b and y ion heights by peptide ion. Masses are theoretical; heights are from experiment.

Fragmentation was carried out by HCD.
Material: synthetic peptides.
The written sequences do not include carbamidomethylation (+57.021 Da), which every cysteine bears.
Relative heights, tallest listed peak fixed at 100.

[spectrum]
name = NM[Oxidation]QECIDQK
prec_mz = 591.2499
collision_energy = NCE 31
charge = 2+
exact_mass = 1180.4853
           peak_mz Relative intensity              label
--------------------------------------------------------
            147.11                 40                 y1
            262.09                 60                 b2
            275.17                 56                 y2
            390.14                  8                 b3
            390.20                 52                 y3
            503.28                 16                 y4
            519.19                  5                 b4
            534.23                 23              y8^2+
            663.31                 63                 y5
            679.22                  6                 b5
            792.36                100                 y6
            920.41                 86                 y7

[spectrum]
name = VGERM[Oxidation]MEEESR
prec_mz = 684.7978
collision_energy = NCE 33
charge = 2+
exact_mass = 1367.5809
           peak_mz Relative intensity              label
--------------------------------------------------------
            175.12                 29                 y1
            262.15                100                 y2
            391.19                 24                 y3
            442.24                 13                 b4
            520.24                 21                 y4
            542.23                 18              y8^2+
            649.28                 12                 y5
            720.32                  5                 b6
            780.32                  8                 y6
            849.36                 11                 b7
            927.35                  7                 y7
            978.40                 12                 b8
           1107.44                 28                 b9

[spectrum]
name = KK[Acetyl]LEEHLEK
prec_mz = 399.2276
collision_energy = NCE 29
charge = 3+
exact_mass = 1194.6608
           peak_mz Relative intensity              label
--------------------------------------------------------
            147.11                 53                 y1
            263.65                 47              y4^2+
            276.16                 27                 y2
            299.21                 23                 b2
            328.17                 14              y5^2+
            389.24                 57                 y3
            392.70                  3              y6^2+
            404.22                100              b6^2+
            412.29                 21                 b3
            449.24                 16              y7^2+
            460.76                 23              b7^2+
            525.28                 35              b8^2+
            526.30                 32                 y4
            534.29                 61              y8^2+
            541.33                 17                 b4
            655.34                 23                 y5
            670.38                 40                 b5
            784.38                 36                 y6
            807.44                 31                 b6
            897.47                 15                 y7

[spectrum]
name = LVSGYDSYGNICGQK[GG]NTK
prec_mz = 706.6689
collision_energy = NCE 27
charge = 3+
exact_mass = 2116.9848
           peak_mz Relative intensity              label
--------------------------------------------------------
            147.11                  7                 y1
            213.16                 62                 b2
            248.16                  8                 y2
            300.19                  7                 b3
            357.21                  2                 b4
            362.20                 20                 y3
            395.21                  2              y6^2+
            475.23                  8              y7^2+
            520.28                  1                 b5
            531.77                  4              y8^2+
            588.79                  3              y9^2+
            604.34                 19                 y4
            617.30                 11             y10^2+
            635.30                  2                 b6
            698.84                 10             y11^2+
            722.34                  2                 b7
            732.40                  7                 y5
            742.35                 19             y12^2+
            789.42                 47                 y6
            799.86                 19             y13^2+
            881.40                 11             y14^2+
            909.91                 18             y15^2+
            942.42                  3                 b9
            949.45                 83                 y7
            953.42                100             y16^2+
           1002.96                  7             y17^2+
           1056.46                  8                b10
           1062.54                 19                 y8
           1176.58                 12                 y9
           1233.60                 41                y10
           1396.66                 13                y11
           1483.70                  6                y12
           1598.72                  3                y13

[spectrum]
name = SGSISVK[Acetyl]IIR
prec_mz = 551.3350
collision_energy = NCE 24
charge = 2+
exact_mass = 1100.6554
           peak_mz Relative intensity              label
--------------------------------------------------------
            145.06                  4                 b2
            175.12                  9                 y1
            232.09                 18                 b3
            288.20                  9                 y2
            345.18                  8                 b4
            379.25                  5              y6^2+
            401.29                  9                 y3
            432.21                  4                 b5
            435.79                  9              y7^2+
            479.31                  5              y8^2+
            507.82                  2              y9^2+
            531.28                  1                 b6
            571.39                 28                 y4
            670.46                 23                 y5
            701.38                  2                 b7
            757.49                100                 y6
            814.47                  2                 b8
            870.58                 12                 y7
            927.55                  2                 b9
            957.61                  3                 y8

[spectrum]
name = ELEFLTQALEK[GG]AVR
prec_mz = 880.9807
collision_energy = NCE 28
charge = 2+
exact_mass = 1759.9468
           peak_mz Relative intensity              label
--------------------------------------------------------
            175.12                 17                 y1
            243.13                 15                 b2
            274.19                 13                 y2
            345.22                 20                 y3
            372.18                 35                 b3
            519.24                 23                 b4
            565.32                  6              y9^2+
            587.36                 17                 y4
            621.86                  5             y10^2+
            632.33                 18                 b5
            695.40                 16             y11^2+
            716.40                 31                 y5
            733.38                  9                 b6
            759.92                 13             y12^2+
            816.46                  3             y13^2+
            829.49                 35                 y6
            861.44                  4                 b7
            900.53                 57                 y7
            932.47                 11                 b8
           1028.58                 50                 y8
           1045.56                  6                 b9
           1129.63                100                 y9
           1174.60                  3                b10
           1242.72                 34                y10
           1389.78                 18                y11
           1416.74                  5                b11
           1518.83                  3                y12

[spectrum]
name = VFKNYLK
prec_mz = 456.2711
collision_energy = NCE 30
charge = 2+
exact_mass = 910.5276
           peak_mz Relative intensity              label
--------------------------------------------------------
            147.11                 28                 y1
            247.14                 13                 b2
            260.20                 13                 y2
            406.74                 13              y6^2+
            423.26                 29                 y3
            489.28                 10                 b4
            537.30                  1                 y4
            652.35                  3                 b5
            665.40                100                 y5
            765.43                  3                 b6
            812.47                 82                 y6

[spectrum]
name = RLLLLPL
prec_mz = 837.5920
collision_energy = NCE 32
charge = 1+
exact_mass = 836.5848
           peak_mz Relative intensity              label
--------------------------------------------------------
            229.15                 41                 y2
            270.19                 19                 b2
            383.28                 22                 b3
            496.36                 30                 b4
            609.44                100                 b5
            706.50                 20                 b6

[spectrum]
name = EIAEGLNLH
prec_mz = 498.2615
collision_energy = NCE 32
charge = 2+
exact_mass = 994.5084
           peak_mz Relative intensity              label
--------------------------------------------------------
            156.08                 95                 y1
            243.13                 30                 b2
            269.16                 31                 y2
            314.17                 11                 b3
            383.20                 31                 y3
            496.29                 21                 y4
            553.31                100                 y5
            682.35                 31                 y6
            753.39                 75                 y7

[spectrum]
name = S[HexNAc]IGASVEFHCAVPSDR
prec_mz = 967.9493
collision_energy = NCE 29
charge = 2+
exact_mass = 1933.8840
           peak_mz Relative intensity              label
--------------------------------------------------------
            175.12                 15                 y1
            377.18                  2                 y3
            474.23                100                 y4
            573.30                  9                 y5
            644.34                 14                 y6
            658.81                  2             y11^2+
            702.32                 15             y12^2+
            737.84                  6             y13^2+
            766.35                 41             y14^2+
            804.37                 25                 y7
            822.89                  2             y15^2+
            941.43                 25                 y8
           1088.49                 34                 y9
           1217.54                 23                y10
           1316.61                  6                y11
           1403.64                 11                y12
           1461.67                  3                b12
           1531.70                  8                y14